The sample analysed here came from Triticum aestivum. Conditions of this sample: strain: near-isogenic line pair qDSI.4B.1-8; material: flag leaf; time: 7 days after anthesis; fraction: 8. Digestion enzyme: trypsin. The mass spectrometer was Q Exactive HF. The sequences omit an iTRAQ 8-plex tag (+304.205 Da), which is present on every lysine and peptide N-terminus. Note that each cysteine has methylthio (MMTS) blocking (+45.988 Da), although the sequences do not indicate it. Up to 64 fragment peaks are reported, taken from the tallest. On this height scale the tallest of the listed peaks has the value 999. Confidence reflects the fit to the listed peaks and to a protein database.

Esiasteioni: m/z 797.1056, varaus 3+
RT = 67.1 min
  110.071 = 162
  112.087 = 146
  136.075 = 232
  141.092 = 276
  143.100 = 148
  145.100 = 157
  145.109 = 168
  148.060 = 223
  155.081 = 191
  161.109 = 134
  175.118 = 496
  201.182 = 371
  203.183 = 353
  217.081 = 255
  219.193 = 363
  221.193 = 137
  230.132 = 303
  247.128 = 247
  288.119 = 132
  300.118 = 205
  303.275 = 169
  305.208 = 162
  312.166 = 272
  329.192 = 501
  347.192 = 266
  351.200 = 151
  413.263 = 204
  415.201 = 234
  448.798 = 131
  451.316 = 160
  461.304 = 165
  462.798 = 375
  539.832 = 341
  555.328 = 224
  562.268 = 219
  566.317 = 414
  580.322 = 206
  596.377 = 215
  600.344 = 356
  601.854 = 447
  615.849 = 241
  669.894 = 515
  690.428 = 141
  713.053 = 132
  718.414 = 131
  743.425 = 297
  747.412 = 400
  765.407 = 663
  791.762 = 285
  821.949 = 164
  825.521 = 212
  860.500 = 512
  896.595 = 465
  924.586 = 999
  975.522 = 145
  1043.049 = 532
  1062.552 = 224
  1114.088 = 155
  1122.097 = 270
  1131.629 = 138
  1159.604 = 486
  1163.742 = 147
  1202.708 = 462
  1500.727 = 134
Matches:
  KEWGVPSDLFGTLPGR and a sodium ion in place of a proton (+21.982 Da), position not fixed by the fragments: fairly confident, 90%
Species: Triticum aestivum
Peak annotations:
| m/z | ion |
|---|---|
| 765.407 | b8 2+ |
| 860.500 | y8 |
| 329.192 | y3 |
| 175.118 | y1 |
| 1159.604 | y11 |
| 566.317 | b4 2+ |
| 747.412 | y7 |
| 600.344 | y6 |
| 312.166 | y3-NH3 |
| 615.849 | b5 2+ |
| 1062.552 | y10 |
| 300.118 | int PSD |
| 821.949 | b9 2+ |
| 305.208 | cleaved tag |
| 112.087 | imm(R-NH3) |
| 975.522 | y9 |
| 1131.629 | b4 |